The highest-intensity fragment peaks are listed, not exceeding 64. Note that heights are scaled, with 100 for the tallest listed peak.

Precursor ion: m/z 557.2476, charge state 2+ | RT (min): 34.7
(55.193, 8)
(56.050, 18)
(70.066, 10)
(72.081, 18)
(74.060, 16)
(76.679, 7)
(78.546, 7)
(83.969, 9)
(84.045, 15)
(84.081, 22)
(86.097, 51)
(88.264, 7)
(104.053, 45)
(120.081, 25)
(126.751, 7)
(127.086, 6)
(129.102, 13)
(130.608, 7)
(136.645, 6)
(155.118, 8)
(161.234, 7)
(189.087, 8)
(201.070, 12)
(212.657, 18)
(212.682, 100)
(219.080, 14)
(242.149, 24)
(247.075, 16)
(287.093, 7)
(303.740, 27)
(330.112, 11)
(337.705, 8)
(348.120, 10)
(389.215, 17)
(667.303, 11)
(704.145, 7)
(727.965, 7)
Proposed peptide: MDTVYDGNAK
Match confidence: high, 90%
Modifications: none
Calculated mass: 1112.4808 Da
Mass error: -0.2 ppm
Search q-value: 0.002
Protein match: TM2 domain (FTRO_0032020, A0A3F3HAE8)
Position in protein: 1-10
Stretches of unproven order: M1-D2, Y5-D6, G7-K10
Interpreted peaks:
  389.215 y4
  667.303 y6
  247.075 b2
  348.120 b3
  129.102 y1-H2O
  330.112 b3-H2O
  219.080 a2
  72.081 imm V
  74.060 imm T
  84.081 imm K-NH3
  104.053 imm M

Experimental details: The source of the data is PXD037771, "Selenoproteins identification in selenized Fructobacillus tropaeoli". The specimen is from Fructobacillus tropaeoli. Experimental condition: strain: CRL 2034; material: cell-free extract; medium: MRSf; time: 24 h growth; extract: size-exclusion chromatography selenium peak fraction, trypsin digest. The enzyme used for digestion was trypsin. The peptide ions were fragmented by HCD; the mass spectrometer was Q Exactive HF.